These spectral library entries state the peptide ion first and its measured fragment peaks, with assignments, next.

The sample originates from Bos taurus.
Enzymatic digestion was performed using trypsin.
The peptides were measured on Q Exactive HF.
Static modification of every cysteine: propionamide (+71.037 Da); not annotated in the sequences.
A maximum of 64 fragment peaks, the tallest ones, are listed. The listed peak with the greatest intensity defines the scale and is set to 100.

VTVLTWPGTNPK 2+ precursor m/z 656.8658
101.071 Th, 10
102.055 Th, 11
110.071 Th, 17
113.365 Th, 6
120.081 Th, 34
129.102 Th, 36 y1-H2O
130.087 Th, 9 y1-NH3
136.076 Th, 29
143.118 Th, 6
147.113 Th, 16 y1
155.118 Th, 10
159.078 Th, 9 int GT
159.092 Th, 19 imm(W)
171.113 Th, 10
173.128 Th, 30 a2
175.119 Th, 21
183.113 Th, 28 b2-H2O
183.150 Th, 31
185.165 Th, 15 int VL-CO
199.180 Th, 10
200.139 Th, 17
201.123 Th, 31 b2
211.143 Th, 37
213.160 Th, 11 int VL
215.139 Th, 12 int LT
228.133 Th, 7
243.132 Th, 8
244.166 Th, 20 y2
261.157 Th, 10
276.166 Th, 7
282.182 Th, 64 b3-H2O
283.145 Th, 10
296.197 Th, 9
300.191 Th, 13 b3
303.560 Th, 12
311.750 Th, 6
324.227 Th, 8
370.174 Th, 11 int PGTN
498.267 Th, 7 y5-H2O
613.329 Th, 100 y6
799.409 Th, 28 y7
803.424 Th, 26
900.455 Th, 42 y8
989.506 Th, 15
1013.557 Th, 12
1014.544 Th, 11
1102.588 Th, 12
1195.089 Th, 8
Match probability: 0.99

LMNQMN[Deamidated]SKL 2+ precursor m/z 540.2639
84.045 Th, 4 imm(Q-NH3)
84.081 Th, 14 imm(K-NH3)
86.097 Th, 100 imm(L/I)
87.056 Th, 9 imm(N)
88.040 Th, 3
101.071 Th, 6 imm(Q)
102.055 Th, 4
104.053 Th, 14 imm(M)
110.071 Th, 6
120.081 Th, 7
128.108 Th, 4
129.102 Th, 42
130.085 Th, 3
132.077 Th, 7
132.102 Th, 9 y1
136.075 Th, 10
143.118 Th, 3
147.113 Th, 6
169.133 Th, 91
173.128 Th, 11
175.118 Th, 18
183.113 Th, 3
190.053 Th, 4
197.128 Th, 4
201.123 Th, 7
207.112 Th, 5
212.958 Th, 5
216.134 Th, 15 int SK
217.137 Th, 90 a2
226.081 Th, 7
228.107 Th, 4
234.146 Th, 3
243.108 Th, 22 int NQ
243.133 Th, 3
245.132 Th, 24 b2
246.091 Th, 6 int MN
253.093 Th, 6
260.196 Th, 11 y2
288.202 Th, 5
313.151 Th, 4
347.227 Th, 20 y3
352.172 Th, 3 y6-H2O^2
359.173 Th, 4 b3
366.177 Th, 3
374.149 Th, 8 int MNQ
400.684 Th, 5
401.175 Th, 4
425.261 Th, 42
462.258 Th, 12 y4
472.151 Th, 3
489.176 Th, 8 int NQMN[Deamidated]
490.241 Th, 5
523.263 Th, 7
576.203 Th, 4
593.297 Th, 16 y5
687.280 Th, 3
703.344 Th, 4 y6-H2O
704.325 Th, 9 y6-NH3
721.355 Th, 6 y6
732.354 Th, 3
818.371 Th, 6 y7-NH3
835.397 Th, 32 y7
878.430 Th, 4
966.433 Th, 9 y8
Match probability: 0.99